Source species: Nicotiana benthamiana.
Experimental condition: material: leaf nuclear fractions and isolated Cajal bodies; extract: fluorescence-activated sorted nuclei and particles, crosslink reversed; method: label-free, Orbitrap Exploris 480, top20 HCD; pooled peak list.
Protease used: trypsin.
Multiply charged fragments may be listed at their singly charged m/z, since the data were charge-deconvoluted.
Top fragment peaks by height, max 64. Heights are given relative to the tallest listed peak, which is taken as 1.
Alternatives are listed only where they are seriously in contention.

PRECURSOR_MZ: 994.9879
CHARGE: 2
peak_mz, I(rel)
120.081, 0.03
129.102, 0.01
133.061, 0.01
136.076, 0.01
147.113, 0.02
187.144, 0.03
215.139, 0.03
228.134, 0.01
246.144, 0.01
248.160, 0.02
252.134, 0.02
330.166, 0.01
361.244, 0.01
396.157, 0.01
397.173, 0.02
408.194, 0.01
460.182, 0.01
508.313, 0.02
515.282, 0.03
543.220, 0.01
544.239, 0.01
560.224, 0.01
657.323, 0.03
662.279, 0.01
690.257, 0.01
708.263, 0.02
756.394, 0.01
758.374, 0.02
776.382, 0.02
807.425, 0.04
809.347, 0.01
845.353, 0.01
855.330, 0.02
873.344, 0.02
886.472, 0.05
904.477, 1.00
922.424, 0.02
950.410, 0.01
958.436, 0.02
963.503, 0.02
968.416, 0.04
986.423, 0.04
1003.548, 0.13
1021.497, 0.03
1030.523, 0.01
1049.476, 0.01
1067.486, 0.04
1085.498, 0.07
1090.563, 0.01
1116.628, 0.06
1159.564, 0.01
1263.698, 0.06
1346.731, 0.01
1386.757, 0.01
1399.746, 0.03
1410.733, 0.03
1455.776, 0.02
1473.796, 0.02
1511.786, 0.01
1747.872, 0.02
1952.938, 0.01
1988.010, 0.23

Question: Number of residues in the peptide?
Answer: The peptide is 18 residues long.

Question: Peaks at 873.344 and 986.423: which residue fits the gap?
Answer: The residue mass of leucine or isoleucine (L/I) is 113.084, which matches the gap of 113.079.

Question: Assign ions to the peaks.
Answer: 904.477 -> y8 | 1003.548 -> y9 | 1085.498 -> b10 | 1263.698 -> y11 | 1116.628 -> y10 | 886.472 -> y8-H2O | 986.423 -> b9 | 807.425 -> y7 | 1067.486 -> b10-H2O | 968.416 -> b9-H2O | 215.139 -> int(LT) | 120.081 -> imm. F | 187.144 -> int(LT-CO) | 1021.497 -> b10-CH4SO | 657.323 -> int(PPSDFL) | 1410.733 -> y12 | 508.313 -> y4 | 248.160 -> y2 | 922.424 -> b9-CH4SO | 708.263 -> b7-H2O | 855.330 -> b8-H2O | 397.173 -> int(PPSD) | 958.436 -> a9 | 873.344 -> b8 | 147.113 -> y1 | 1346.731 -> y12-CH4SO | 544.239 -> int(PPSDF) | 845.353 -> a8 | 1511.786 -> y13 | 460.182 -> b5-H2O | 396.157 -> int(TM[Oxidation]F) | 129.102 -> y1-H2O | 662.279 -> b7-CH4SO | 809.347 -> b8-CH4SO | 756.394 -> y13(2+) | 408.194 -> int(M[Oxidation]FL) | 361.244 -> y3

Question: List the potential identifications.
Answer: FGDGTTM[Oxidation]FLVPPSDFLTK
Certainty: 99%

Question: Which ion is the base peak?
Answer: m/z 904.477 is identified as y8, representing the last 8 residues (PPSDFLTK), charge 1+.